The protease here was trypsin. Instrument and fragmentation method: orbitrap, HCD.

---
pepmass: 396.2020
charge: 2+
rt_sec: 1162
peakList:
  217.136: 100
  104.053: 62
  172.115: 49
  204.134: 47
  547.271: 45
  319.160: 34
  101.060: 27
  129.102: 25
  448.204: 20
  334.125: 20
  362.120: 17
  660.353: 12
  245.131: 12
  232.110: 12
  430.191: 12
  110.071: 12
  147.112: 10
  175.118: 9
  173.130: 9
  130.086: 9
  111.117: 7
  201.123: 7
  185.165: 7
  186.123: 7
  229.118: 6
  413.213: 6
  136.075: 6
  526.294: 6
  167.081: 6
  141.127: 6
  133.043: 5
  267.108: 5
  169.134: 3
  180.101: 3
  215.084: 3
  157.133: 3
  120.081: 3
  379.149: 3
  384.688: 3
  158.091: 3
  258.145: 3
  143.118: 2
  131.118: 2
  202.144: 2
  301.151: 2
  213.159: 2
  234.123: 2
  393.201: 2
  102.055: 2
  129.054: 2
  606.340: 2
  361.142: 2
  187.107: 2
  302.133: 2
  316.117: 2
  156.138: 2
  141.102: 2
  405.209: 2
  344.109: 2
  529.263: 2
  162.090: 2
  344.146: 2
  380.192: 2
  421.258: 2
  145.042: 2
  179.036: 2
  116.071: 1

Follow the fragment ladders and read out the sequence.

The precursor ion (m/z 396.2020, charge 2+) has a neutral mass of 790.389 Da.

y ions read from the C-terminal end; the starting point is water plus a proton (19.018):
y1 147.112: +128.094 = K
y2 204.134: +57.022 = G
y3 319.160: +115.026 = D
y4 448.204: +129.044 = E
y5 547.271: +99.067 = V
y6 660.353: +113.082 = L/I
MH+ - last y ion: 131.04 = M

Spectrum assigned to MIVEDGK (calc. 790.389 Da). These steps cannot tell L from I.

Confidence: 99%
Annotation: E immonium at 102.055, M immonium at 104.053, y1-H2O at 129.102, y1-NH3 at 130.086, y1 at 147.112, internal IV-CO at 185.165, y2-H2O at 186.123, y2-NH3 at 187.107, internal VE-CO at 201.123, y2 at 204.134, internal IV at 213.159, a2 at 217.136, internal VE at 229.118, b2 at 245.131, y3-H2O at 301.151, y3-NH3 at 302.133, y3 at 319.160, internal VED at 344.146, y4-H2O at 430.191, y4 at 448.204, y5-H2O at 529.263, y5 at 547.271, y6 at 660.353